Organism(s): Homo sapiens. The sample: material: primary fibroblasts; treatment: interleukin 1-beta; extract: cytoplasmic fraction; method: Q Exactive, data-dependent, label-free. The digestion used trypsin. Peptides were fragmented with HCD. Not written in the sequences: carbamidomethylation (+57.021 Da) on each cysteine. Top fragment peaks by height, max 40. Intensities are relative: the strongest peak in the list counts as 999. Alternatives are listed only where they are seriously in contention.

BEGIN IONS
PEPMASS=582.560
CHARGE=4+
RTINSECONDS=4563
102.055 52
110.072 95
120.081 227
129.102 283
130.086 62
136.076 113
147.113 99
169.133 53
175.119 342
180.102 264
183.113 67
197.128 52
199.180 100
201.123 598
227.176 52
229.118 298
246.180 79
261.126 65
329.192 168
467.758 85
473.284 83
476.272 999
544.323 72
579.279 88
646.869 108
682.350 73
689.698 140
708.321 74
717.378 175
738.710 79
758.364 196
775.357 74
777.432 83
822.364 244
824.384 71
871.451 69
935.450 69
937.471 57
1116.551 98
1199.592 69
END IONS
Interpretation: IM[+15.9949]VSRSETDLLDIRSEYKR (fairly high)
Molecular formula: C98H167N29O34S | Calculated mass: 2326.1951 Da | Explained intensity: 35% | From protein: Annexin A11 (ANXA11, P50995) | Residues: 457-475 | Precursor neutral mass: 2326.211 Da | Order not shown by the fragments: V3-D9, L10-D12, I13-R14, S15-K18
Fragment matches:
175.12	y_1 +R
682.35	y_5
476.27	y_7 2+ +IR
646.87	y_10 2+ +LLD
689.70	y_17 3+
738.71	y_18 3+ +M[+15.9949]
261.13	b_2 +IM[+15.9949]
467.76	y_7-NH3 2+
197.13	b_2-CH4SO
102.06	Imm-E
136.08	Imm-Y